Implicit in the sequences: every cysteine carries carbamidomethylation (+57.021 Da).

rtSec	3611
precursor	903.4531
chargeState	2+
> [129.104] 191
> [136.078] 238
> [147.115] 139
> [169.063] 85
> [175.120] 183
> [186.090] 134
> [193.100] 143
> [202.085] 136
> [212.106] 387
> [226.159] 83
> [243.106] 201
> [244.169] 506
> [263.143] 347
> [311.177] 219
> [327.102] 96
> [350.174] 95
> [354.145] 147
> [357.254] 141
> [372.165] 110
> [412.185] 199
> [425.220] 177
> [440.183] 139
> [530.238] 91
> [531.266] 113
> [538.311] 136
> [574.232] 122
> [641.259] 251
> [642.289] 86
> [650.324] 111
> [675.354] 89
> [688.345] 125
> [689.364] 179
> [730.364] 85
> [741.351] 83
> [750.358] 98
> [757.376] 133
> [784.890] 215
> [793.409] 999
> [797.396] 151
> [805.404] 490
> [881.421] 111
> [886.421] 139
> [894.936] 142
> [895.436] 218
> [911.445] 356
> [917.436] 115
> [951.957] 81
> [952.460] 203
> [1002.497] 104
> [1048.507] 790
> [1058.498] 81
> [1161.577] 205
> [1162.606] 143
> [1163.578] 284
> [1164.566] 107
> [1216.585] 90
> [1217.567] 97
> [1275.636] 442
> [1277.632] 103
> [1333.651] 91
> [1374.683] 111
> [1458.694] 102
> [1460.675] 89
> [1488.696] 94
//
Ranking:
#1 GYPNVNIHNFTTSWR, 99%
Mods: none
Chemical formula: C82H116N24O23
Theoretical neutral mass: 1804.8645 Da
Bonds covered: 9 of 14
Protein: Spectrin beta chain, non-erythrocytic 1 (SPTBN1, Q01082)
Termini: one end was not made by the enzyme
Order taken from the database: G1-Y2, P3-N4, T11-W14
Fragment ions:
y_1 175.120
y_5 650.324
y_6 797.396
y_7 911.445
y_8 1048.507
y_9 1161.577
y_10 1275.636
y_11 1374.683
y_13++ 793.409
b_5 531.266
b_8 895.436
y_13-NH3++ 784.890
b_7-NH3 741.351
a_2 193.100
precursor-NH3++ 894.936
internal-FTT 350.174
internal-PNVN 425.220
immonium Y 136.078

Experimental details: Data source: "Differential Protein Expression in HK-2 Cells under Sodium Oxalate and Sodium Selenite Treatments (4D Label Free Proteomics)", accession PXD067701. The sample was obtained from Homo sapiens. Recorded for this sample: strain: HK-2; material: cells; treatment: sodium oxalate. Digest: trypsin. Tandem mass spectra were obtained on Q Exactive by means of HCD fragmentation.